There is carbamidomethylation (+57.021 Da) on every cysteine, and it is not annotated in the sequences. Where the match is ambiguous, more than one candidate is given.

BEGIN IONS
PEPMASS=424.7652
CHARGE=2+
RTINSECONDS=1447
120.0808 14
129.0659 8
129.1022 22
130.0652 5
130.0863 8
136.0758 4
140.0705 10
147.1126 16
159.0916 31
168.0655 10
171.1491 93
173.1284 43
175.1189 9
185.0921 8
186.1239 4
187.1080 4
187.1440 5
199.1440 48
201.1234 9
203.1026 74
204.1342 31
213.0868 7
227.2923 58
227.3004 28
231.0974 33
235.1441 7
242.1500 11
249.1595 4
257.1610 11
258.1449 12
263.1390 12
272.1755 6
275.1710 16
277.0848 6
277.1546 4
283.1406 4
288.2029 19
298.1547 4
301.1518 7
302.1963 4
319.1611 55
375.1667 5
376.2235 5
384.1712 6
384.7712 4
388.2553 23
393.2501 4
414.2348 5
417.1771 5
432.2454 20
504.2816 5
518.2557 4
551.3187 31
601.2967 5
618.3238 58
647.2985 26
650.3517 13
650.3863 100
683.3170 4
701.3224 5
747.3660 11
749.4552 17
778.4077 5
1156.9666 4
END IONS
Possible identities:
  VVVYLQK (confidence 0.99)
PTMs: none
Formula: C41H69N9O10
Share of listed intensity explained: 36%
Backbone bonds with an ion: 6 of 6
Protein: Dipeptidyl peptidase 1 (CTSC, P53634)
Organism: Homo sapiens
Labelled peaks: 147.1126 -> y1+, 275.1710 -> y2+, 388.2553 -> y3+, 551.3187 -> y4+, 650.3863 -> y5+, 749.4552 -> y6+, 199.1440 -> b2+, 129.1022 -> y1-H2O+, 130.0863 -> y1-NH3+, 257.1610 -> y2-H2O+, 258.1449 -> y2-NH3+, 171.1491 -> a2+, 376.2235 -> internal-VYL, 504.2816 -> internal-VYLQ, 136.0758 -> imm. Y
Probable co-eluting peptide: TEWLDGK (2+, m/z 424.71): 204.1342 -> y2+, 231.0974 -> b2+, 319.1611 -> y3+, 417.1771 -> b3+, 432.2454 -> y4+, 618.3238 -> y5+, 747.3660 -> y6+

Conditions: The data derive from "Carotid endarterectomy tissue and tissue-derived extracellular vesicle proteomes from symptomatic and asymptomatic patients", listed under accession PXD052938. The biological source of the sample is Homo sapiens. The protein sample was treated with trypsin for digestion. Spectra were acquired by HCD fragmentation; the instrument was Orbitrap Exploris 480.